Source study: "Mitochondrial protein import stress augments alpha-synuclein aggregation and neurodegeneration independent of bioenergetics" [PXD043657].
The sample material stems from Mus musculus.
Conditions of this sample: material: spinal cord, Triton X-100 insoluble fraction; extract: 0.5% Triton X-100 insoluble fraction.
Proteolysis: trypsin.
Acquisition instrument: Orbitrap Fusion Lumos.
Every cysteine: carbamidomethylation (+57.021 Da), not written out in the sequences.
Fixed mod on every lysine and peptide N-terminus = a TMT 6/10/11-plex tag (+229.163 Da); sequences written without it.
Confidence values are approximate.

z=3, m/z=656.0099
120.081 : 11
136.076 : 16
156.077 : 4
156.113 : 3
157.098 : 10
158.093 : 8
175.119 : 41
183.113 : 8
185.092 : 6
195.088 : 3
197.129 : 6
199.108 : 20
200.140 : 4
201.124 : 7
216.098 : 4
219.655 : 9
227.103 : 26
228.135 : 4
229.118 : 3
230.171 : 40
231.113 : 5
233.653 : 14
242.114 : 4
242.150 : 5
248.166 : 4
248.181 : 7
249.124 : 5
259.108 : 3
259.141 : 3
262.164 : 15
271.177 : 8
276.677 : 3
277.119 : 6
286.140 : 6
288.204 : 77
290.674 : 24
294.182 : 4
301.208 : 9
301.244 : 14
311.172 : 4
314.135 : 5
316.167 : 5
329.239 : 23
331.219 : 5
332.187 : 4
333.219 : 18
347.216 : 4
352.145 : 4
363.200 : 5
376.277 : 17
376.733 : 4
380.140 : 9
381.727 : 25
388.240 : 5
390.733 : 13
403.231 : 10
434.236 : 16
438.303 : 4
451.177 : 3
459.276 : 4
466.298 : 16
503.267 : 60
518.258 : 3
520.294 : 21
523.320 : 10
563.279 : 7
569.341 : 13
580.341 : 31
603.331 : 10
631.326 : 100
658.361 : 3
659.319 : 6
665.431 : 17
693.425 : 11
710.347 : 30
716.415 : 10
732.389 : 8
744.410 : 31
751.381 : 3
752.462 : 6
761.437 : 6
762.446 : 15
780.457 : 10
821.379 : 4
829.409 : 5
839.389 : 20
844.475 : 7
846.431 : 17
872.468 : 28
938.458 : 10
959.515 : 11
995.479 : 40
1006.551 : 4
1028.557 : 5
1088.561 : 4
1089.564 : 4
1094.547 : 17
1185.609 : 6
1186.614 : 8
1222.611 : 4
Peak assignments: y(1) = 175.119, y(3) = 363.200, y(4) = 434.236, y(5) = 563.279, y(6) = 710.347, y(7) = 839.389, y(8) = 938.458, y(9) = 995.479, y(10) = 1094.547, y(11) = 1222.611, b(1) = 301.208, b(2) = 388.240, b(3) = 503.267, b(4) = 631.326, b(5) = 744.410, b(6) = 872.468, b(8) = 1028.557, y(1)-NH3 = 158.093, y(2)-NH3 = 259.141, y(7)-H2O = 821.379, a(4) = 603.331, a(5) = 716.415, a(6) = 844.475, int(GVE) = 286.140, F immonium = 120.081, tag ion = 230.171
Candidate: ASDQLQVGVEFEASTR (99%)
PTMs: only the fixed ones
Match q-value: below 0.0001
Precursor neutral mass: 1965.008 Da
Stretches of unproven order: S14-T15